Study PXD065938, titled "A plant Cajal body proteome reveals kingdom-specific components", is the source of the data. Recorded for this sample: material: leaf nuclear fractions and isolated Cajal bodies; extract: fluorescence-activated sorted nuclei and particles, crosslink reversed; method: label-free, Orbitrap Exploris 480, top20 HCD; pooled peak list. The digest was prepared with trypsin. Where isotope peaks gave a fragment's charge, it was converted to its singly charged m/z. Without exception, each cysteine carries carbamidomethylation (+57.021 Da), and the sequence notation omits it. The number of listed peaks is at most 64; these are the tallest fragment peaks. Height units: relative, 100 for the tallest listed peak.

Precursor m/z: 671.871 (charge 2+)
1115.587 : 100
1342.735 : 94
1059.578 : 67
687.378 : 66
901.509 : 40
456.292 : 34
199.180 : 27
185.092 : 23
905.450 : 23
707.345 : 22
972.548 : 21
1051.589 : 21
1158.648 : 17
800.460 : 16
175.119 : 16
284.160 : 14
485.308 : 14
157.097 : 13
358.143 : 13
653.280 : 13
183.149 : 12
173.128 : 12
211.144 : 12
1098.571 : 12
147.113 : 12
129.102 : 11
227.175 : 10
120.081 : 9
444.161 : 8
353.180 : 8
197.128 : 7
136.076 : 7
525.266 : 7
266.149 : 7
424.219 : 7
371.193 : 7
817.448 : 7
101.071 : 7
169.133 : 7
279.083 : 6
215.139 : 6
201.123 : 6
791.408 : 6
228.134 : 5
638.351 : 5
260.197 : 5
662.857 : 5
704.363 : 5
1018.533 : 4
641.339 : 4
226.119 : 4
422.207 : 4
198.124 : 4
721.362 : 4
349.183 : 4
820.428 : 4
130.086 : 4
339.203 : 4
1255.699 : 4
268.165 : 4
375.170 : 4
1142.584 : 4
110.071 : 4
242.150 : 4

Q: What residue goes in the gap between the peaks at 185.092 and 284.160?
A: Gap of 99.068 observed, consistent with residue mass 99.068 for valine (V).

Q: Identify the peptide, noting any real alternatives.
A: SPVSATLPQISSR (confidence 99%)

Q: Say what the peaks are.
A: 101.071 -> Imm-Q, 157.097 -> a2, 175.119 -> y1, 185.092 -> b2, 266.149 -> b3-18, 284.160 -> b3, 339.203 -> int LPQ, 349.183 -> y3, 353.180 -> b4-18, 371.193 -> b4, 424.219 -> b5-18, 525.266 -> b6-18, 638.351 -> b7-18, 687.378 -> y6, 800.460 -> y7, 901.509 -> y8, 972.548 -> y9, 1059.578 -> y10, 1158.648 -> y11, 1255.699 -> y12, 1342.735 -> prec